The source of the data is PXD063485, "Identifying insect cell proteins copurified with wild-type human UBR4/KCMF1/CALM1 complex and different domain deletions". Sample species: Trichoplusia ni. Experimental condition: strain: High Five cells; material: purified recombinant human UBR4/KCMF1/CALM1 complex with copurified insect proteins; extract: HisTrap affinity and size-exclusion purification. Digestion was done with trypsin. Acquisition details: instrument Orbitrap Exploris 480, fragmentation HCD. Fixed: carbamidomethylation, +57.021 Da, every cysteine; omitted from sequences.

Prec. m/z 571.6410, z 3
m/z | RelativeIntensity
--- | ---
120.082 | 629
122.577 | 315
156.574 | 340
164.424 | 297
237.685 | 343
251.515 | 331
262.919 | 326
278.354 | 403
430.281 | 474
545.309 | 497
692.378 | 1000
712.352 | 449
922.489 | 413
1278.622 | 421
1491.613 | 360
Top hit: GAALDHFPLVFDALAR
How sure: 90%
Other contenders: none
PTMs: none; Chemical formula: C80H121N21O21; Precursor error: -2.0 ppm; Matched intensity: 52%; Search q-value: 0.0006; Taxon: Trichoplusia ni; Measured neutral mass: 1711.901 Da
What each peak is:
- y6, 692.378
- Imm-F, 120.082
- y5, 545.309
- y4, 430.281
- b7, 712.352
- b9, 922.489